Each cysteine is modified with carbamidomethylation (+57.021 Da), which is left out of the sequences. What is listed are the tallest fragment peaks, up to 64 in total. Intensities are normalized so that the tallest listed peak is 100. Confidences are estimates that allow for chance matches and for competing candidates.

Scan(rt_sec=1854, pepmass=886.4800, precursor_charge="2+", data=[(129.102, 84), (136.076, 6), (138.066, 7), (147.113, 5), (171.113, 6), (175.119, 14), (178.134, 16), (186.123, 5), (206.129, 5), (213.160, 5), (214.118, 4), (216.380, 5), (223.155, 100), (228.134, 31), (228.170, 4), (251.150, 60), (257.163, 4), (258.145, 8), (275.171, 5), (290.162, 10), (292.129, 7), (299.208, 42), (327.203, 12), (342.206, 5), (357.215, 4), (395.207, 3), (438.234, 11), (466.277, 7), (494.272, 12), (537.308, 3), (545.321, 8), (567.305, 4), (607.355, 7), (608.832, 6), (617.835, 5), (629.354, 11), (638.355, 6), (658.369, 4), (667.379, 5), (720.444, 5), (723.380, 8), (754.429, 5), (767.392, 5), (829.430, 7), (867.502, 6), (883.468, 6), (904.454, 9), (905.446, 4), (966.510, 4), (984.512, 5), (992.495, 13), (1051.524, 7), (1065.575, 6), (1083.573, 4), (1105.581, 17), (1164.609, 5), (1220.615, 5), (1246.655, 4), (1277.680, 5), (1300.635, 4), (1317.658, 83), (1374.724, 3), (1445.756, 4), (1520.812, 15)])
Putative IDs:
* IGGVKPDIYAEGLHFR [very high, 99%]
Modifications: none; Chemical formula: C82H126N22O22; Calculated monoisotopic mass: 1770.9417 Da; Intensity explained: 35%; Protein match: Prohibitin (EmuJ_000435200, A0A068XY19); Protein positions: 47-62; Taxon: Echinococcus multilocularis; Precursor neutral mass: 1770.945 Da; Residues whose order the peaks leave open: I1-G2, A10-E11, G12-F15
Fragment matches:
136.076,imm(Y)
171.113,b2
175.119,y1
214.118,int(GGV)
228.134,b3
299.208,a4
327.203,b4
629.354,y5
667.379,b7
723.380,y12++
829.430,y7
992.495,y8
1105.581,y9
1220.615,y10
1300.635,y11-NH3
1317.658,y11
1445.756,y12
Likely co-fragmented peptide: HISGVILFHETVYQK [z=2] - y1 147.113, b2 251.150, y2 275.171, y3 438.234, b5 494.272, b6 607.355, y5 638.355, b7 720.444, y6 767.392, y7 904.454, y8 1051.524, y9 1164.609, y13 1520.812

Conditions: This sample is of Echinococcus multilocularis origin. Experimental condition: material: metacestode vesicle tissue; method: nanoLC C18, Q Exactive, data-dependent label-free. The protease here was trypsin. Peptides were fragmented with HCD.